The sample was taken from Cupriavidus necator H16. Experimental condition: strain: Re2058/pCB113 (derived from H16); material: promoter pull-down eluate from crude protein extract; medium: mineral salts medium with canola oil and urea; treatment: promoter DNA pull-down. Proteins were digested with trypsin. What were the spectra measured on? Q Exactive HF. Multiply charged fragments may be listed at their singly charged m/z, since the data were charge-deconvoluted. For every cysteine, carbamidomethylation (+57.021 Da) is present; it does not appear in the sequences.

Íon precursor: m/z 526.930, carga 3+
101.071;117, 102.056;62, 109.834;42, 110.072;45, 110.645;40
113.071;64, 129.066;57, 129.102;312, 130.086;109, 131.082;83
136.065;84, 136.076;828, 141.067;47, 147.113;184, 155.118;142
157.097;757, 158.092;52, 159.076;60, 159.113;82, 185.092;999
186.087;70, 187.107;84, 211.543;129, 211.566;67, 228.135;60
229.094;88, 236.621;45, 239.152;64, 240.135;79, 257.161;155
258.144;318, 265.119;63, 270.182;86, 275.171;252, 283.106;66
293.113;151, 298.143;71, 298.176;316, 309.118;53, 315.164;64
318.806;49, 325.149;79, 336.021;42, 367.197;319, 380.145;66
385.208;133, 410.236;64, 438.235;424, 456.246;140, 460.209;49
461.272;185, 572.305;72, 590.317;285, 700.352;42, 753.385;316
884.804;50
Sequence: (+26.02)-SAISAANNAYESVQK - high, 90%
PTMs: an acetaldehyde adduct on the N-terminus; Calculated monoisotopic mass: 1577.7685 Da; Cleavages seen: 9 of 14; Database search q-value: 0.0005; Protein match: Phasin (phaP1, Q0KBV4); Species: Cupriavidus necator; Measured neutral mass: 1577.768 Da; Residues whose order the peaks leave open: S1-A2, A6-A9, S12-V13
Assignments: 101.071 imm(Q) | 102.056 imm(E) | 129.102 y1-H2O | 130.086 y1-NH3 | 131.082 internal SA-CO | 136.076 imm(Y) | 141.067 internal SA-H2O | 147.113 y1 | 157.097 a2 | 158.092 internal AN-CO | 159.076 internal SA | 159.113 internal SV-CO | 185.092 b2 | 186.087 internal AN | 187.107 internal SV | 228.135 internal VQ | 229.094 internal NN | 257.161 y2-H2O | 258.144 y2-NH3 | 265.119 internal YE-CO | 270.182 a3 | 275.171 y2 | 293.113 internal YE | 298.176 b3 | 367.197 b4-H2O | 380.145 internal YES | 385.208 b4 | 438.235 b5-H2O | 456.246 b5 | 461.272 y4 | 572.305 y5-H2O | 590.317 y5 | 753.385 y6